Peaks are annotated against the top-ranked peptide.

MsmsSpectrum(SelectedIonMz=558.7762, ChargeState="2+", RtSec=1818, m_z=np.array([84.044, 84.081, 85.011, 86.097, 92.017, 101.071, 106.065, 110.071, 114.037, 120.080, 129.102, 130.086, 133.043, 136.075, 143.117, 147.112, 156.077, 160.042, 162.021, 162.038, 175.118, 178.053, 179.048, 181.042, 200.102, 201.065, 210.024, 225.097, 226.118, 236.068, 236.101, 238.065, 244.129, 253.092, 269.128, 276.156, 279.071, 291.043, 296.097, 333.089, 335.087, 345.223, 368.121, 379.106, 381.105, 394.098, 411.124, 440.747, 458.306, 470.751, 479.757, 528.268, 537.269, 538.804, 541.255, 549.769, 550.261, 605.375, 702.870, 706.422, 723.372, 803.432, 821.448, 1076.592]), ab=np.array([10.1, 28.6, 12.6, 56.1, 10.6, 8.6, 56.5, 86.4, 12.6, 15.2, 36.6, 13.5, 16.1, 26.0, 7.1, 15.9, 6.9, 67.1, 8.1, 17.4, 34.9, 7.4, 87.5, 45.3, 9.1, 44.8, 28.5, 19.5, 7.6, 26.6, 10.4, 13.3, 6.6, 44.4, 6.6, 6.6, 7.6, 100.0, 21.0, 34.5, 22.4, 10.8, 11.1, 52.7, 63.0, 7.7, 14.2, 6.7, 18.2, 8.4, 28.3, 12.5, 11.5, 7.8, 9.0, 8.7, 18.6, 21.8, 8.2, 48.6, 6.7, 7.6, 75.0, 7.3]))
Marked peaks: y1 +R 175.12, y3 +AV 345.22, y4 +L 458.31, y5 +F 605.38, y6 +T 706.42, y7 +D 821.45, y8++ +H 479.76, b2 +(+43.01)-DH 296.10, b3 +D 411.12, y7-H2O 803.43, y8-H2O++ 470.75, precursor-H2O++ 549.77, precursor-NH3++ 550.26, immonium L/I 86.10, immonium H 110.07, immonium F 120.08
Peptide: (+43.01)-DHDTFLAVR (likely, 75%); anything else (unlikely, 25%)

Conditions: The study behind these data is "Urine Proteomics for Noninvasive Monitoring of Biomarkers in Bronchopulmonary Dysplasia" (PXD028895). The specimen is from Homo sapiens. Digestion of the proteins employed trypsin. Instrument and fragmentation method: Q Exactive, HCD.